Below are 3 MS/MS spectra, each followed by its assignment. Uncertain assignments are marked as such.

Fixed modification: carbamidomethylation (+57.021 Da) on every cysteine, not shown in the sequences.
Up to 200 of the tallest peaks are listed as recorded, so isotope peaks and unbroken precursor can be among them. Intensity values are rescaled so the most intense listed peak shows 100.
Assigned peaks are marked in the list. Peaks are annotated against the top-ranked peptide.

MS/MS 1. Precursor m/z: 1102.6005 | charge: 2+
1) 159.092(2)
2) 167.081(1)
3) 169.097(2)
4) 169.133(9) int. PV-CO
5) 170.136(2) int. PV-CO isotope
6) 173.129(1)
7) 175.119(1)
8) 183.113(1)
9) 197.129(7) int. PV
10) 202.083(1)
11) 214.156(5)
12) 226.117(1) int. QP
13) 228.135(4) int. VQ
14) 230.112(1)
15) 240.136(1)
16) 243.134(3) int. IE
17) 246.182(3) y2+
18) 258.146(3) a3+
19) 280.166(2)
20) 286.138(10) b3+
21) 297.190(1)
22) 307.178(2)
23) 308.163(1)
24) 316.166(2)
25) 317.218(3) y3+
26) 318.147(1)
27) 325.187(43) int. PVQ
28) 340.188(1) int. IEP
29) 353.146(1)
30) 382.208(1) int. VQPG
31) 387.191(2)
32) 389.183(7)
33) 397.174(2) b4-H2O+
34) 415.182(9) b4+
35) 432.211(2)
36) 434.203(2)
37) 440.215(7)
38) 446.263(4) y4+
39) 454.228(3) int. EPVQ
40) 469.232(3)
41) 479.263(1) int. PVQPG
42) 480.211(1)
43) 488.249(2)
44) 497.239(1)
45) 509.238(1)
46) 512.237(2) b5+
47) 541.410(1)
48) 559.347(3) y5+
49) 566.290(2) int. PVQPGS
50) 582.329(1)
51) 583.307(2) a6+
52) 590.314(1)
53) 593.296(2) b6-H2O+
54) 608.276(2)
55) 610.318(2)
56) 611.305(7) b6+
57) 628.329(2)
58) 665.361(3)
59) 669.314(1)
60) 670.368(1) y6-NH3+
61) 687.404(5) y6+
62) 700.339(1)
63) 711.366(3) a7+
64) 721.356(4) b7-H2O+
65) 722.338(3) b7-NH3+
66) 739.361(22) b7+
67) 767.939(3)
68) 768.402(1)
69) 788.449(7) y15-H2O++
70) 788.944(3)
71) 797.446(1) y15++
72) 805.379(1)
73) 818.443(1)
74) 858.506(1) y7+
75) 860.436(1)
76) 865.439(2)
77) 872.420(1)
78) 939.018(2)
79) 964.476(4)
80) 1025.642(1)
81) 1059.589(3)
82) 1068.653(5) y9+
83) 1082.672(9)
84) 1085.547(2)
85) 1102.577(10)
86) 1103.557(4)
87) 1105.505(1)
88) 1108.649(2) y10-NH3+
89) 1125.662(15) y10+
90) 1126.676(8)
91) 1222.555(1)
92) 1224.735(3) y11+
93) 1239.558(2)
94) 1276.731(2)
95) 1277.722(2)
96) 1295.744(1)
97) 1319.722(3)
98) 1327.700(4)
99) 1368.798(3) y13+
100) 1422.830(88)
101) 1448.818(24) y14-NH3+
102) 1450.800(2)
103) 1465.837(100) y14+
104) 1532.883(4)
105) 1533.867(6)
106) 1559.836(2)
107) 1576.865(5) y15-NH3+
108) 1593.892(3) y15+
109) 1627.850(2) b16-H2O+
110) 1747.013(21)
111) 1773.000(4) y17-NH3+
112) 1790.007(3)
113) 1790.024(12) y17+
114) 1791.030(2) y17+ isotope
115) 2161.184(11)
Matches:
- DGIEPVQPGSVGPLK(carb)QIEAVK | probable, 90%
Mass error: +0.7 ppm; Bonds covered: 15 of 20; Protein's organism: Pseudomonas aeruginosa; Stretches of unproven order: D1-I3, G9-S10, P13-L14, V20-K21

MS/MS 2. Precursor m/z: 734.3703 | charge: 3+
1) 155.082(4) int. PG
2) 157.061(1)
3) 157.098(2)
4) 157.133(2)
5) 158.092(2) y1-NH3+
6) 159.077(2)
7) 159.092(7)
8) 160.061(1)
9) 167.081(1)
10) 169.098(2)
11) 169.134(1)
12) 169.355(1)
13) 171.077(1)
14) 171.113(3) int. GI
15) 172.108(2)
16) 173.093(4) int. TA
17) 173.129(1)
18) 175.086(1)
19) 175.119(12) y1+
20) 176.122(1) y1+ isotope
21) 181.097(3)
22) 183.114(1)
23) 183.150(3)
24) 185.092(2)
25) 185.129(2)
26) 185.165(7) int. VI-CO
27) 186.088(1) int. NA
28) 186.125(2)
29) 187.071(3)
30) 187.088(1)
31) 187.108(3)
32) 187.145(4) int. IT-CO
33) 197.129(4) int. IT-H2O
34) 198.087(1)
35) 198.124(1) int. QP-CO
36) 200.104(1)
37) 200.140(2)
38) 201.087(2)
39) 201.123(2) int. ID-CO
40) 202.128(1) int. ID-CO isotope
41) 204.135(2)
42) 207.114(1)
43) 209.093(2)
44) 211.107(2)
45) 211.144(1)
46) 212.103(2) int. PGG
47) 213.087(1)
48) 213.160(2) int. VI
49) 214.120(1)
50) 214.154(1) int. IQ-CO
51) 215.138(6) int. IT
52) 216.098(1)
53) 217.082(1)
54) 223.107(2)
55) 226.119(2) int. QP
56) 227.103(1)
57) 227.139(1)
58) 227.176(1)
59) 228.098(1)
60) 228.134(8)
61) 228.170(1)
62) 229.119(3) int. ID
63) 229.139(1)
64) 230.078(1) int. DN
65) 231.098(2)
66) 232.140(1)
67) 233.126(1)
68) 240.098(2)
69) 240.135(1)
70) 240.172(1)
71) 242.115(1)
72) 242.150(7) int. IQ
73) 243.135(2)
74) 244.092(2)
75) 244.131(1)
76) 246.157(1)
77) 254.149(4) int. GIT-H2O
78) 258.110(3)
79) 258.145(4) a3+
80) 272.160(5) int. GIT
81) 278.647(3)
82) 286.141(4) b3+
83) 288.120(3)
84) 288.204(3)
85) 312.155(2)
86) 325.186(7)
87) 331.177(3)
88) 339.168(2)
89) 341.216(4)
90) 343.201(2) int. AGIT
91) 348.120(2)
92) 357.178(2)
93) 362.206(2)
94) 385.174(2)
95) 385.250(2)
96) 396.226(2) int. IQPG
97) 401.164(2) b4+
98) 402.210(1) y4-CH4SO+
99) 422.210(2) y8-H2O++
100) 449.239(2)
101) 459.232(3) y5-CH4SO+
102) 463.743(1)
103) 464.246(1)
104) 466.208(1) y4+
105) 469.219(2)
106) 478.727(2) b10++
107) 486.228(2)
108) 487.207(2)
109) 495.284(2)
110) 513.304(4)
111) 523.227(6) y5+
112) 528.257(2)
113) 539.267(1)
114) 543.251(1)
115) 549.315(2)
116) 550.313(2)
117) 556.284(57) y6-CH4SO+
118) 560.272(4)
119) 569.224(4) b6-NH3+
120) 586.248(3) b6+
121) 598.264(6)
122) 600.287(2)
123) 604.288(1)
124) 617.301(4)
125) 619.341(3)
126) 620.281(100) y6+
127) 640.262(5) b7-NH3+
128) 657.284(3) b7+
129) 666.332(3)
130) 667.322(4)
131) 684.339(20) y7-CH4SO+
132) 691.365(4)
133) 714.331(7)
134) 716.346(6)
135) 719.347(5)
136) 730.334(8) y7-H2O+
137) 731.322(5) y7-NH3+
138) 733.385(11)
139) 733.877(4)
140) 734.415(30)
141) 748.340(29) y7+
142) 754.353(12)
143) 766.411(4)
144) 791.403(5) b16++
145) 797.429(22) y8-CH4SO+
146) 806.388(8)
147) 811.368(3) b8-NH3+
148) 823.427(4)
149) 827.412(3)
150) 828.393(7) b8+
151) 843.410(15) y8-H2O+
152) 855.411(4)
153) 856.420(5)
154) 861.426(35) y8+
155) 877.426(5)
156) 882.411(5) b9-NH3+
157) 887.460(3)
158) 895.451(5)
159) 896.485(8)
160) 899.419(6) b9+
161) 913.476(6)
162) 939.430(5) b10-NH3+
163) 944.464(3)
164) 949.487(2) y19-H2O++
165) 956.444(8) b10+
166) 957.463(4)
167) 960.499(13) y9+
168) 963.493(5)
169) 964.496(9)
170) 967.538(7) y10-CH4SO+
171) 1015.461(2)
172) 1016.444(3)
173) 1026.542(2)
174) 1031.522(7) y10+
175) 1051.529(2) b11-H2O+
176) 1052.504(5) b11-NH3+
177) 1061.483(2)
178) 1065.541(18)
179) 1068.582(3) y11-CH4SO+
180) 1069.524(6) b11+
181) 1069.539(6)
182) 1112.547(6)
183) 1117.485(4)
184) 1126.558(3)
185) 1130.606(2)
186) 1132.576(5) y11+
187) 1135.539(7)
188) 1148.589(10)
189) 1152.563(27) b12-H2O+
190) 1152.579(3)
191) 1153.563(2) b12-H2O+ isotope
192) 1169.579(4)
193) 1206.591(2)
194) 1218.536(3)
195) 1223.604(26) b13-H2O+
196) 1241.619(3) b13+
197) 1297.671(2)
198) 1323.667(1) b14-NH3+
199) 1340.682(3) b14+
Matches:
- DGIDNAAK(carb)AGITAVIQPGGSM(ox)R | probable, 90%
Mass error: -0.7 ppm; Bonds covered: 16 of 21; Protein's organism: Pseudomonas aeruginosa; Stretches of unproven order: D1-I3, N5-A6, G19-M21

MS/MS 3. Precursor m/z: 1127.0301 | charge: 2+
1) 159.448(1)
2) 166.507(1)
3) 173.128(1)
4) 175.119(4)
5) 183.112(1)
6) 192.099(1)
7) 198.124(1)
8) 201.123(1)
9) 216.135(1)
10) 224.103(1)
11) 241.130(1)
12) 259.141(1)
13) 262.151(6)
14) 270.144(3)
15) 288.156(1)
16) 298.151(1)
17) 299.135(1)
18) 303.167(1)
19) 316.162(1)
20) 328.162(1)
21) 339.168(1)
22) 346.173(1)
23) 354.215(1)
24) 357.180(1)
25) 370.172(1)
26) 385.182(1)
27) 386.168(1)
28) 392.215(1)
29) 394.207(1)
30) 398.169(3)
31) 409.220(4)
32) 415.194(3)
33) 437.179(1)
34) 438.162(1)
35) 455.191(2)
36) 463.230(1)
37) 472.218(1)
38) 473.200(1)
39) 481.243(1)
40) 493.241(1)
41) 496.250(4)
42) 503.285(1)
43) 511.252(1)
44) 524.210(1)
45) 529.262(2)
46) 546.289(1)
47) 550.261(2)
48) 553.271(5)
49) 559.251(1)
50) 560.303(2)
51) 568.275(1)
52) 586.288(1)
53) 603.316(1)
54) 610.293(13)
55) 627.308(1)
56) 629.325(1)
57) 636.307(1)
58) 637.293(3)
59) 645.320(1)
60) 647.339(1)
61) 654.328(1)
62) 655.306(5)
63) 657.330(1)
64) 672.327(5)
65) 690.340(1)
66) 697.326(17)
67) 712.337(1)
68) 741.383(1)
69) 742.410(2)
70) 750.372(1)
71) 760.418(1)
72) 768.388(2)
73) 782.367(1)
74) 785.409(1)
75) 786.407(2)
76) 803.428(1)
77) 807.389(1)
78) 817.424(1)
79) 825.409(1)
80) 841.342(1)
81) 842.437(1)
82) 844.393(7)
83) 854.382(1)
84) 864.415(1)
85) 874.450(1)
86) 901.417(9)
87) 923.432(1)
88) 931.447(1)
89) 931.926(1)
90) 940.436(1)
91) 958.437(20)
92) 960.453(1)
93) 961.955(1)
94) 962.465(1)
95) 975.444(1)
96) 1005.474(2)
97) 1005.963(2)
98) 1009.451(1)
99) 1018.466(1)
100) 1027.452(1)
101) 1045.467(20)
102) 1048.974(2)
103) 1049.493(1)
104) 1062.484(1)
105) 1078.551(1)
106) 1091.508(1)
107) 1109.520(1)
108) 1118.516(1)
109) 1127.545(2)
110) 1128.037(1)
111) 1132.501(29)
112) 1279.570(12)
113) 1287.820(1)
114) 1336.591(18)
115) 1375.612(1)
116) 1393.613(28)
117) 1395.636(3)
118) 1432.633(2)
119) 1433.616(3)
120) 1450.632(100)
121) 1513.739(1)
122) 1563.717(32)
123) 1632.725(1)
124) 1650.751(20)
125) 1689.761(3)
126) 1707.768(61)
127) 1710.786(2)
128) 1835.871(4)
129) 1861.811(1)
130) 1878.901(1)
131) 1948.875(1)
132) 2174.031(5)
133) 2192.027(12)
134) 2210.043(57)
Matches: not identified

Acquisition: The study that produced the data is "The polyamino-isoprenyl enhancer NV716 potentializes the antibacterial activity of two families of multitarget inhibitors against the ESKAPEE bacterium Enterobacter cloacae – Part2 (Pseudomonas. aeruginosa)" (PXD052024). The sample was taken from Pseudomonas aeruginosa BWHPSA046. The enzyme used for digestion was trypsin. Instrument = Q Exactive Plus. Peaks come from MaxQuant's processed lists, in which most multiply charged fragments are given as 1+.